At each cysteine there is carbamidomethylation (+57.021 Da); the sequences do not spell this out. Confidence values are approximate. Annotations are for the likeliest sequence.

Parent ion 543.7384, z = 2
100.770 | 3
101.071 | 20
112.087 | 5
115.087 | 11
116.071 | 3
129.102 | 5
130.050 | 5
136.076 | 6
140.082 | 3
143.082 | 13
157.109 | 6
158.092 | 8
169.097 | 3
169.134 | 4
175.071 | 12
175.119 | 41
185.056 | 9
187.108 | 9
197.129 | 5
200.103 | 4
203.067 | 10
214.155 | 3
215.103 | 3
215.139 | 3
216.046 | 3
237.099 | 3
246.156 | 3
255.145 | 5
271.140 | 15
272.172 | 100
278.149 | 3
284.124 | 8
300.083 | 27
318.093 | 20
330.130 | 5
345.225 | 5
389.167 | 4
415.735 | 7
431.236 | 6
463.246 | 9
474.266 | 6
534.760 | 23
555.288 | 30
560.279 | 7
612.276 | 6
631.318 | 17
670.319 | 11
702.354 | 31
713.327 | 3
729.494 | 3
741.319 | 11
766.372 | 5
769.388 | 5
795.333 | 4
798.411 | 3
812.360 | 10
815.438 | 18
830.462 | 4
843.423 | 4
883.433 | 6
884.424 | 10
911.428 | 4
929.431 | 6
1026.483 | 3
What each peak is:
- y(2), 272.172
- y(1), 175.119
- y(5), 555.288
- b(3)-H2O, 300.083
- b(3), 318.093
- a(2), 175.071
- y(6), 670.319
- y(8), 884.424
- b(2), 203.067
- int. DV-CO, 187.108
- b(2)-H2O, 185.056
- y(1)-NH3, 158.092
- int. DPA, 284.124
- y(1)-H2O, 157.109
- immonium R-NH3, 112.087
- y(7), 769.388
- y(2)-NH3, 255.145
- int. DVD, 330.130
- int. PA, 169.097
- int. DV, 215.103
- y(5)²⁺, 278.149
First choice: DSDVDPADPR
Estimated probability: 99%
PTMs: none | Elemental formula: C43H67N13O20 | Calculated mass: 1085.4625 Da | Bond coverage: 6 of 9 | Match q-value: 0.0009 | Protein: Carboxylic ester hydrolase LipN (lipN, P95125) | Position in protein: 284-293 | Protein's organism: Mycobacterium tuberculosis | Residues whose order the peaks leave open: D1-S2, P6-D8
Another precursor seems to contribute: RYYEEAVR, 2+, precursor 543.27. Ions: y(3) 345.225, y(4) 474.266, b(4) 612.276, b(5) 741.319, y(6) 766.372, b(6) 812.360, b(7) 911.428

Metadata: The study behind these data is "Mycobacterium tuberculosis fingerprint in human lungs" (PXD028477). The study's record names Homo sapiens and Mycobacterium tuberculosis H37Rv. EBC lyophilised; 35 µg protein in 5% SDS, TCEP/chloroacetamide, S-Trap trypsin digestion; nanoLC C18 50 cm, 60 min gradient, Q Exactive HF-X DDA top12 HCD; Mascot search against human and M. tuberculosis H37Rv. The proteins had been digested by trypsin. Mass spectrometer: Q Exactive HF-X.